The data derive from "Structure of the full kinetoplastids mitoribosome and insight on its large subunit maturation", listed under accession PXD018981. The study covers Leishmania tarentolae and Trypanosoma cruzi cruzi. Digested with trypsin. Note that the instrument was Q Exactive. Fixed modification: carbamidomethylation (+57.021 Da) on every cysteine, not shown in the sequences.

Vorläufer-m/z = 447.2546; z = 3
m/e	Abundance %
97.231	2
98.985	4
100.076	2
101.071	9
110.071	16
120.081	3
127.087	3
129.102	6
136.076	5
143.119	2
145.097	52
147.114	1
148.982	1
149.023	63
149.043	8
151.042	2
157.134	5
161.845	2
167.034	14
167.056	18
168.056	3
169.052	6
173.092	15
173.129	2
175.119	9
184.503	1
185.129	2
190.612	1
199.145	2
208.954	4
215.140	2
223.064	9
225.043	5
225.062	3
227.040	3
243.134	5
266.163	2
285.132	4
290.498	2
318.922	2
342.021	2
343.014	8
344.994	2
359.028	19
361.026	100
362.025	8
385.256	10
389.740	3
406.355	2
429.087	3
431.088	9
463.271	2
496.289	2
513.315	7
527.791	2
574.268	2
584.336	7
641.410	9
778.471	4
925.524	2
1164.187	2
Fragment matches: 175.119 [y1 +R], 385.256 [y3 +PL], 513.315 [y4 +Q], 641.410 [y5 +K], 778.471 [y6 +H], 389.740 [y6^2], 463.271 [y7^2 +F], 527.791 [y8^2 +E], 584.336 [y9^2 +L], 173.092 [b2 +TA], 496.289 [y4-NH3], 145.097 [a2], 101.071 [imm(Q)], 110.071 [imm(H)], 120.081 [imm(F)]
Top hit: TALEFHKQPLR - near certain, 99%
Mods: none
Elemental formula: C61H98N18O16
Calculated mass: 1338.7408 Da
Mass error: +0.9 ppm
Backbone bonds with an ion: 8 of 10
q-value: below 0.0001
Species: Leishmania tarentolae